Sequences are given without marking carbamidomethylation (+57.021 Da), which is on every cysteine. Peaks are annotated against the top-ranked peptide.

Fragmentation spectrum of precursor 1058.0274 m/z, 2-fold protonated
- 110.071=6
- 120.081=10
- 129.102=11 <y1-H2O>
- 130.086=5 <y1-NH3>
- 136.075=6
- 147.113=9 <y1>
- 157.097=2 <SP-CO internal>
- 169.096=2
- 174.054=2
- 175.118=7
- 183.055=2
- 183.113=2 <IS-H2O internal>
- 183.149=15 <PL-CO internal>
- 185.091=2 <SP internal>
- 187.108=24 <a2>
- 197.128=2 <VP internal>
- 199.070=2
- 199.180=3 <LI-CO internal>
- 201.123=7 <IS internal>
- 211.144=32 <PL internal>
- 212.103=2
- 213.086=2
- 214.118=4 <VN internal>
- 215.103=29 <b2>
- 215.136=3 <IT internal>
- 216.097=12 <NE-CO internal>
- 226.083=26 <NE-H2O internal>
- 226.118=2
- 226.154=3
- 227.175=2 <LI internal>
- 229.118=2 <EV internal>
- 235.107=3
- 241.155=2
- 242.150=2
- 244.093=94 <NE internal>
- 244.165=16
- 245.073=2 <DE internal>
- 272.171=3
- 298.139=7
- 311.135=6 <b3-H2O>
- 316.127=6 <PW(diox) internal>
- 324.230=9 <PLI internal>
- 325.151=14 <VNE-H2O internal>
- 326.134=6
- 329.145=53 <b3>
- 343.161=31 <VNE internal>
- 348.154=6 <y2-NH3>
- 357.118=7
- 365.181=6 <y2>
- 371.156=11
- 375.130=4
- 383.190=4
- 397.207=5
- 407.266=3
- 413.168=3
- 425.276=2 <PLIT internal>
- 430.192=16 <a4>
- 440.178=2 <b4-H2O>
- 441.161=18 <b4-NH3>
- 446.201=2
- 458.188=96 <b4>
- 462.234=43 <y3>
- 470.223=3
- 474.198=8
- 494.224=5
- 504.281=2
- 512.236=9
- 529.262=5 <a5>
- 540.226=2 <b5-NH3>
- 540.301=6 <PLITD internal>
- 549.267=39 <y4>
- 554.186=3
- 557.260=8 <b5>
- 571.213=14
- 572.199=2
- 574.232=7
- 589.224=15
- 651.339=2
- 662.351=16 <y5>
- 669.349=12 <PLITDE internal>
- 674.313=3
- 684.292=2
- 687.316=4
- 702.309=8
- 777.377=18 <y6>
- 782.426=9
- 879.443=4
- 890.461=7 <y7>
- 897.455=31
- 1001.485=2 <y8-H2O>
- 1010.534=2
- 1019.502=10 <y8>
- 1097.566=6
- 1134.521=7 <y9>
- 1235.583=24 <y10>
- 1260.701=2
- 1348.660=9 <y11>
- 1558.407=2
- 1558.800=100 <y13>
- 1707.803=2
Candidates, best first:
  DVNEVPLITDEIDISPW(diox)K [highly likely]
Precursor mass error: -0.8 ppm; Bond coverage: 15 of 17; Measured neutral mass: 2114.040 Da

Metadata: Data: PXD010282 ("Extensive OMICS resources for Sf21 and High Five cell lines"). Species listed for the study: Spodoptera frugiperda and Trichoplusia ni. Recorded for this sample: strain: Sf21; material: cells; extract: tryptic peptides, high pH reversed-phase prefractionated; method: MaxQuant Andromeda peak list, HCD FTMS. The proteins were cleaved with trypsin. Fragments with a clear isotope pattern were recalculated as singly charged ions.